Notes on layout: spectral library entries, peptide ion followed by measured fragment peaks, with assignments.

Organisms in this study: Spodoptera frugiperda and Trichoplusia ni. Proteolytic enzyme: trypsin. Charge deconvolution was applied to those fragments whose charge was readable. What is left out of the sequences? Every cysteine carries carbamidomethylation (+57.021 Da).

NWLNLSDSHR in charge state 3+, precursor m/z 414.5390
<pre>
130.065 | 22
136.076 | 20
159.092 | 23 <Imm-W>
175.119 | 24 <y1>
197.129 | 19
199.087 | 17
200.139 | 27
228.134 | 33
273.135 | 44 <a2>
298.140 | 11
326.923 | 11
326.966 | 185
344.977 | 999
399.005 | 39
399.209 | 29 <y3>
433.050 | 18
514.237 | 47 <y4>
601.268 | 83 <y5>
603.343 | 30
714.352 | 34 <y6>
828.389 | 29 <y7>
</pre>
ID confidence: near certain